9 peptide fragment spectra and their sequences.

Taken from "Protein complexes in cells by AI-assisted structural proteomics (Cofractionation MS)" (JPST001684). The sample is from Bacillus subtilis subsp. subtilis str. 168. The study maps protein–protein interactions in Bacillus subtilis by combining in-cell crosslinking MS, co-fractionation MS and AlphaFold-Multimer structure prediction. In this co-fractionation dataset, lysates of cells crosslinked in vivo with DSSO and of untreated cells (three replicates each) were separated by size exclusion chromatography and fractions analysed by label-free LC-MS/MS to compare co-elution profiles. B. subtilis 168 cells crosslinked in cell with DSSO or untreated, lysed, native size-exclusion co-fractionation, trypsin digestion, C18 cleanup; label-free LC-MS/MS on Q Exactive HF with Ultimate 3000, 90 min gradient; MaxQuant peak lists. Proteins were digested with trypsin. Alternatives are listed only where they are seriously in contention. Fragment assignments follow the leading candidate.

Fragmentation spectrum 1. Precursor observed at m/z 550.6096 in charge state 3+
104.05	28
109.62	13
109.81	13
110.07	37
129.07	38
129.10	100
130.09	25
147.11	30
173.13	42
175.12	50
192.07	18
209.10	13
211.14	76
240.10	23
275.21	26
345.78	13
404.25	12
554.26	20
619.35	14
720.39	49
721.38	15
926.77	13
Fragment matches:
129.10,y1-H2O
720.39,y6
147.11,y1
104.05,imm. M
275.21,y2
130.09,y1-NH3
240.10,b2-NH3
554.26,b5-H2O
619.35,y5
404.25,y3
Interpretation: QQSLDMNLTNTEKK
Estimated probability: 0.90
Molecular formula: C67H116N20O26S; Protein match: RNA polymerase sigma-54 factor (sigL, P24219)

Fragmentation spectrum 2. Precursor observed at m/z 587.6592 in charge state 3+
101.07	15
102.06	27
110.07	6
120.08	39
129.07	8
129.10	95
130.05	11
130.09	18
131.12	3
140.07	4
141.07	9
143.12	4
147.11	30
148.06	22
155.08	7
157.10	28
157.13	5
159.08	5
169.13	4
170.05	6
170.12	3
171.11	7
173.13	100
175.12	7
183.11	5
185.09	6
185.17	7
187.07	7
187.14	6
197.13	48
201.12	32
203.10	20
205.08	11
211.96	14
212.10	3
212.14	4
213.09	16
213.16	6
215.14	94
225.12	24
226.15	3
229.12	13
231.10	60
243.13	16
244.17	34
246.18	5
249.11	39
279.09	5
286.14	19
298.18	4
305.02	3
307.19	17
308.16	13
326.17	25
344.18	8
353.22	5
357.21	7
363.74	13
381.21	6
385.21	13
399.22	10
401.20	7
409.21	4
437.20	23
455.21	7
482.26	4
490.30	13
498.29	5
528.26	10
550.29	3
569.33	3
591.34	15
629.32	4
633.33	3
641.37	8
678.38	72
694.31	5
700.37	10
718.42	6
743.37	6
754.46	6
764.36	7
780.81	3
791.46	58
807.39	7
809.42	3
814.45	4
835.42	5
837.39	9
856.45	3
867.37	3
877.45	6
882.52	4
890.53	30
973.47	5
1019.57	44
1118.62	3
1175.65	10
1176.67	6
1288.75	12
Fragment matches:
129.10,y1-H2O
215.14,a2
678.38,y7
791.46,y8
1019.57,y10
890.53,y9
147.11,y1
102.06,a1
326.17,b3-H2O
225.12,b2-H2O
286.14,int. GVE
130.09,y1-NH3
243.13,b2
591.34,y6
385.21,int. GVEV
490.30,y5
1288.75,y13
399.22,int. ELGV
1175.65,y12
344.18,b3
401.20,int. TELG
455.21,b4-H2O
1118.62,y11
Interpretation: ELTELGVEVISTGGTKK
Estimated probability: 0.99
Molecular formula: C76H133N19O28; Protein match: Bifunctional purine biosynthesis protein PurH (purH, P12048)

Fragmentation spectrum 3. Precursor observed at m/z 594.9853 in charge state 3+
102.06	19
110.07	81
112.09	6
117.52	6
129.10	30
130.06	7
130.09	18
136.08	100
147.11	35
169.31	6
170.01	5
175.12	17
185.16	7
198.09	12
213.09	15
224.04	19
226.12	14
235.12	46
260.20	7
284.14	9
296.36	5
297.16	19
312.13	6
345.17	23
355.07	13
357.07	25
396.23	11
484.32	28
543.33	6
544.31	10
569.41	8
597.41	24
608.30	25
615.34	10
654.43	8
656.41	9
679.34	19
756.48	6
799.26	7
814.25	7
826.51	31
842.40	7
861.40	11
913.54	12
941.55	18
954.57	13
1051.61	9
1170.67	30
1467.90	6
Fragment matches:
136.08,imm. Y
147.11,y1
129.10,y1-H2O
484.32,b4
608.30,y5
597.41,b5
102.06,imm. E
679.34,y6
130.09,y1-NH3
941.55,b9
544.31,y5-CH4SO
654.43,b6
569.41,a5
842.40,y7
Interpretation: RTILIGGTEYAGEM(ox)KK
Estimated probability: 0.90
Molecular formula: C77H131N21O25S; Protein match: Phosphoenolpyruvate carboxykinase (ATP) (pckA, P54418)

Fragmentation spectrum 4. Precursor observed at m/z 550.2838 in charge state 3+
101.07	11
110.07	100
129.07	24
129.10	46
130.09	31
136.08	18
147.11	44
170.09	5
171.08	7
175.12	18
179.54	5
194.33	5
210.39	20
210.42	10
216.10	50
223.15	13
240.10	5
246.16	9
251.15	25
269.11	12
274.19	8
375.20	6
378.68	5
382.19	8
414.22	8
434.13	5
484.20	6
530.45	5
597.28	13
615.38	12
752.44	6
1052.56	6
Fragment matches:
110.07,imm. H
216.10,b2
129.10,y1-H2O
147.11,y1
130.09,y1-NH3
251.15,int. HL
136.08,imm. Y
597.28,b5
223.15,int. HL-CO
615.38,y5
269.11,int. MH
101.07,imm. Q
414.22,int. HLY
382.19,int. MHL
752.44,y6
1052.56,y8
484.20,b4
Interpretation: TNMHLYHHLQQVK
Estimated probability: 0.99
Molecular formula: C73H113N23O19S; Protein match: Probable oxidoreductase YyaE (yyaE, P37519)

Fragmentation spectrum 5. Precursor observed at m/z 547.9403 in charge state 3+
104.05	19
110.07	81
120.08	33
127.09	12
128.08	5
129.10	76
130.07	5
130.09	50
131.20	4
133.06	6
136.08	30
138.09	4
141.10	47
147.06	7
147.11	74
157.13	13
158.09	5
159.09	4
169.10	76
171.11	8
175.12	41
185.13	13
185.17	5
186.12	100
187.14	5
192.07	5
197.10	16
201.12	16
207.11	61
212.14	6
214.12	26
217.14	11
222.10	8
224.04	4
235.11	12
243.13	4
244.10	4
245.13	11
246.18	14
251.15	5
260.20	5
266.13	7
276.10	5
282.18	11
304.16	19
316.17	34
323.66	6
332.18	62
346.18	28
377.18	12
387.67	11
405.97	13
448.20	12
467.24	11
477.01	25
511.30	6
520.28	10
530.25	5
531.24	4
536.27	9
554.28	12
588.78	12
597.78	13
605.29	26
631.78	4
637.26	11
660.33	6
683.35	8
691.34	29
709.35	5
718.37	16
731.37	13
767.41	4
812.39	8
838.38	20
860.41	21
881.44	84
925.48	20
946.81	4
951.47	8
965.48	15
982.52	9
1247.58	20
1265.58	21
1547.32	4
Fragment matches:
110.07,imm. H
129.10,y1-H2O
147.11,y1
130.09,y1-NH3
691.34,b6
346.18,b6++
1265.58,b11
838.38,y7
1247.58,b11-H2O
104.05,imm. M
197.10,b2-NH3
246.18,y2
597.78,b10++
554.28,b5
588.78,b10-H2O++
467.24,b8++
536.27,b5-H2O
951.47,y8
709.35,y6
159.09,imm. W
Interpretation: GRPGWHIEC[+71.0371]SAMVK
Estimated probability: 0.90
Protein match: Cysteine--tRNA ligase (cysS, Q06752)

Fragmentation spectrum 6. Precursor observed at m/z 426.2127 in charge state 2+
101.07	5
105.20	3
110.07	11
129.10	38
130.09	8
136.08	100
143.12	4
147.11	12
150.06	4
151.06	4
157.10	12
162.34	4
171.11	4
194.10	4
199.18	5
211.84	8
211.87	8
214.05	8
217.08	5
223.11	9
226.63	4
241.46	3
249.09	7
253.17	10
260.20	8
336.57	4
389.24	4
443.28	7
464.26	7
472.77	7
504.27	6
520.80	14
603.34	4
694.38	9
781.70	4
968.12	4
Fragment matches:
129.10,y1-H2O
147.11,y1
130.09,y1-NH3
260.20,y2
249.09,b2
504.27,y4
603.34,y5
389.24,y3
Interpretation: TM(ox)VDELK
Estimated probability: 0.90
Molecular formula: C35H62N8O14S; Protein match: Alanine--tRNA ligase (alaS, O34526)

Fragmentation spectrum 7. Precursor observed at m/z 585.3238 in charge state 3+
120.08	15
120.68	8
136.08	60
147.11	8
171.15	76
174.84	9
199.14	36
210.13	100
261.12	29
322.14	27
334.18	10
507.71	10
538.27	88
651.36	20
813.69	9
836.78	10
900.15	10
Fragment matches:
538.27,y4
171.15,a2
136.08,imm. Y
199.14,b2
261.12,y2-NH3
322.14,int. TGY
651.36,y5
334.18,int. GYL
147.11,y1
Interpretation: VVTGYLVNSGLLPYMK
Estimated probability: 0.90
Molecular formula: C82H132N18O22S; Protein match: Aconitate hydratase A (citB, P09339)

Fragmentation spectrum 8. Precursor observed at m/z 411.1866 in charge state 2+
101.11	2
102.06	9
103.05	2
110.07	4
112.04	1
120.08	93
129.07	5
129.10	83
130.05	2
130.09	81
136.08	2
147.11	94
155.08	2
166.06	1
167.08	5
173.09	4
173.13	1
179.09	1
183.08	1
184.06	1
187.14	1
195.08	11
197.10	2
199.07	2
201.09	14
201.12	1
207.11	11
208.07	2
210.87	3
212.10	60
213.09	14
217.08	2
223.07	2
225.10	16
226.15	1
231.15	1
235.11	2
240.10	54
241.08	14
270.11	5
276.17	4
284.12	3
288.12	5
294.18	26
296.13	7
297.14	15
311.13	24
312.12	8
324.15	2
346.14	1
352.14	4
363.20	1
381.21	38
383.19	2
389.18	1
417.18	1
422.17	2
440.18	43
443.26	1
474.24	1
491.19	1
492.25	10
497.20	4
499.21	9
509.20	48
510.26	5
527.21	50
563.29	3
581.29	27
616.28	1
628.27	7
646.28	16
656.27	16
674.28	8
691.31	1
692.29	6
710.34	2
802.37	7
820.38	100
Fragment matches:
147.11,y1
120.08,imm. F
129.10,y1-H2O
130.09,y1-NH3
381.21,y3
581.29,y5
294.18,y2
241.08,b2
213.09,a2
492.25,y4-H2O
102.06,imm. E
312.12,b3
510.26,y4
288.12,int. AES
270.11,int. AES-H2O
276.17,y2-H2O
284.12,a3
563.29,y5-H2O
710.34,y6
101.11,imm. K
223.07,b2-H2O
363.20,y3-H2O
112.04,b1
Interpretation: (pyro)-QEAESFK
Estimated probability: 0.99
Molecular formula: C36H52N8O14; Protein match: Phosphoenolpyruvate-protein phosphotransferase (ptsI, P08838)

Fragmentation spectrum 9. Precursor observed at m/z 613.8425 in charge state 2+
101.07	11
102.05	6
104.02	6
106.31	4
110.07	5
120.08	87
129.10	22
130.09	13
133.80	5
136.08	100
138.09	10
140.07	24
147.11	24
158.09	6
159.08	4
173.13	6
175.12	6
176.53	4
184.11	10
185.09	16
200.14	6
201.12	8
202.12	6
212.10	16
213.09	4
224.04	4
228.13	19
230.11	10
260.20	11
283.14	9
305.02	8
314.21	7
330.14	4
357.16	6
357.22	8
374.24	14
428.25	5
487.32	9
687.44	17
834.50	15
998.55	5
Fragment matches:
136.08,imm. Y
120.08,imm. F
147.11,y1
129.10,y1-H2O
228.13,int. IN
687.44,y6
212.10,b2-H2O
834.50,y7
374.24,y3
130.09,y1-NH3
260.20,y2
101.07,a1
230.11,b2
487.32,y4
357.22,y3-NH3
201.12,int. SL
314.21,int. SLI
202.12,a2
173.13,int. SL-CO
200.14,int. IN-CO
428.25,int. SLIN
213.09,b2-NH3
Interpretation: QTYFSLINIK
Estimated probability: 0.99
Molecular formula: C58H91N13O16; Protein match: Regulatory protein RapC (rapC, P94415)